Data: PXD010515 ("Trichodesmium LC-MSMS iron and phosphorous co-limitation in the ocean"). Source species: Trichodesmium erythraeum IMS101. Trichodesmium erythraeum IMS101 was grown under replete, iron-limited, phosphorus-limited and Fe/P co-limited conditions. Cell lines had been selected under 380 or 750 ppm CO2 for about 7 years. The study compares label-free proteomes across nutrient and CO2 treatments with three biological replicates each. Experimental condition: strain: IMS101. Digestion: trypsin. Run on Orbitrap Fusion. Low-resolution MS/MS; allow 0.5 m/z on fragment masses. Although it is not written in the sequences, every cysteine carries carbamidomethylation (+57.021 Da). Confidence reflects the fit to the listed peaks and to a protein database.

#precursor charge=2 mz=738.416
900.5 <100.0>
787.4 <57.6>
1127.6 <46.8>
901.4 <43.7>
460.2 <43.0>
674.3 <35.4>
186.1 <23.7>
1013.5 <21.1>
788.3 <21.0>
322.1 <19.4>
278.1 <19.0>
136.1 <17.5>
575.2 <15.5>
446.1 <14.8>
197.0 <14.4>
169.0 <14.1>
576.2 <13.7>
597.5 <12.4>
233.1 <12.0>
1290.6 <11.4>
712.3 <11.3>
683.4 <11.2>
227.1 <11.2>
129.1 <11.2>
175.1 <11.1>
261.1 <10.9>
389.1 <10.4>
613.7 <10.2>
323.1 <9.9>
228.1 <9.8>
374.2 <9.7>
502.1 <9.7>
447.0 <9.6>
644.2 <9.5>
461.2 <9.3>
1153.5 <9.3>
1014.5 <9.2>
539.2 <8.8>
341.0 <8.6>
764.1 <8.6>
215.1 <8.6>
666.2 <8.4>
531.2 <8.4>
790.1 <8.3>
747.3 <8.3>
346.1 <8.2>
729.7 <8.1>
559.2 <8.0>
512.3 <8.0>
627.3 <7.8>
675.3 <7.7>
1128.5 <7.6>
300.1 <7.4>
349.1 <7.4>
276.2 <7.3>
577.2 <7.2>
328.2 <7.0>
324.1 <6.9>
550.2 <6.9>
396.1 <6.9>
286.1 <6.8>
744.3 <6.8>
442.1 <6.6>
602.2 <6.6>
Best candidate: GQYNILLVDAITR (0.99)
Formula: C66H110N18O20
Intensity explained: 55%
Bond coverage: 11 of 12
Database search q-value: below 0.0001
Taxon: Trichodesmium erythraeum
Annotated peaks:
m/z 175.1: y1
m/z 276.2: y2
m/z 389.1: y3
m/z 460.2: y4
m/z 575.2: y5
m/z 674.3: y6
m/z 787.4: y7
m/z 900.5: y8
m/z 1013.5: y9
m/z 1127.6: y10
m/z 1290.6: y11
m/z 186.1: b2
m/z 349.1: b3
m/z 576.2: b5
m/z 169.0: b2-NH3
m/z 446.1: b4-NH3
m/z 559.2: b5-NH3
m/z 136.1: Y immonium
m/z 461.2: y4 iso1
m/z 675.3: y6 iso1
m/z 788.3: y7 iso1
m/z 1014.5: y9 iso1
m/z 1128.5: y10 iso1